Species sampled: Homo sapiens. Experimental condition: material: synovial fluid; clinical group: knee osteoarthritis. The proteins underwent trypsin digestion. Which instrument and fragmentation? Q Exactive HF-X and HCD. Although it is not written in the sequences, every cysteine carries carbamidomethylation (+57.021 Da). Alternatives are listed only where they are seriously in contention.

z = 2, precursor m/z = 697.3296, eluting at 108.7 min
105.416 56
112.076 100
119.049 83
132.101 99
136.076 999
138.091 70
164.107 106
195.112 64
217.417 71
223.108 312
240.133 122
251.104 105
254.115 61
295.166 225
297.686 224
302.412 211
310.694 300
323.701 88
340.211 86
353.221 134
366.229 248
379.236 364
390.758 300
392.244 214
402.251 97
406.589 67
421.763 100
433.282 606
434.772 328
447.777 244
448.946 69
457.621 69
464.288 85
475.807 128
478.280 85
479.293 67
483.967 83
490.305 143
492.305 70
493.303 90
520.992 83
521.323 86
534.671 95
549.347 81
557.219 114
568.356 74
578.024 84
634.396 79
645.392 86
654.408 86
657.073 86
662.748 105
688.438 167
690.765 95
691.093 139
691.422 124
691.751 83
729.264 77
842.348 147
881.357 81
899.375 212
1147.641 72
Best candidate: DPDQTDGLGLSYL, probability 85%; or anything else, probability 15%
Modified residues: none | Backbone bonds with an ion: 6 of 12 | Protein: Gelsolin (GSN, P06396) | Protein positions: 398-410
Annotation:
* 132.10 = y1
* 136.08 = imm(Y)
* 295.17 = y2
* 557.22 = b5
* 729.26 = b7
* 842.35 = b8
* 881.36 = b9-H2O
* 899.38 = b9